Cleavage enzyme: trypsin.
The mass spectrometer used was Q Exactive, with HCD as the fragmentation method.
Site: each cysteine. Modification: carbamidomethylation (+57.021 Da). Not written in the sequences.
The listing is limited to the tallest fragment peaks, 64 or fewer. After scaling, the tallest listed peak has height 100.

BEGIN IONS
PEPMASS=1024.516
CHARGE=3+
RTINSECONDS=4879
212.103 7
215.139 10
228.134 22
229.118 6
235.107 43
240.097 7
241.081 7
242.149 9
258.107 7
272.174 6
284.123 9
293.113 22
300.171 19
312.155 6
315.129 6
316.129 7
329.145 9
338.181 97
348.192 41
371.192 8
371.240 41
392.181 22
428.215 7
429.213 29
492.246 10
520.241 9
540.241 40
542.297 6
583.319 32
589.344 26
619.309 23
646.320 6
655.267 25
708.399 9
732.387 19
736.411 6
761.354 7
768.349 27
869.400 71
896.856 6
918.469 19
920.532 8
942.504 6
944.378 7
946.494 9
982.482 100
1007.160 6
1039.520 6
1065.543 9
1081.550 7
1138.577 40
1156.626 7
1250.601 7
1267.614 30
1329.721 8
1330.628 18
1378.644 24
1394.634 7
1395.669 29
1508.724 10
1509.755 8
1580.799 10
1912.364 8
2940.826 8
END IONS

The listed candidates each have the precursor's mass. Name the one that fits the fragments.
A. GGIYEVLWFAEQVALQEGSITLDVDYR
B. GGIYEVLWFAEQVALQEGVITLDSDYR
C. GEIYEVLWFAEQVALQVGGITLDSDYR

Answer: B
Totals of matched b and y ions: 11 for A, 16 for B and 7 for C.

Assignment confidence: very strong
Ions assigned:
ion	m/z
y8	982.482
y2	338.181
y7	869.400
y4	540.241
y10	1138.577
y11	1267.614
y12	1395.669
y6	768.349
y5	655.267
y12-NH3	1378.644
b6	619.309
internal YE	293.113
b3	228.134
internal YEV	392.181
b8	918.469
internal LW	300.171
b7	732.387
a5	492.246
internal IT	215.139
b5	520.241
internal LQ	242.149
b9	1065.543
internal AEQ	329.145
internal LQE	371.192
y9	1081.550
internal AEQV	428.215
y11-NH3	1250.601
internal EQ-H2O	240.097
internal EQ	258.107
internal LW-CO	272.174
internal QEG	315.129
internal EV	229.118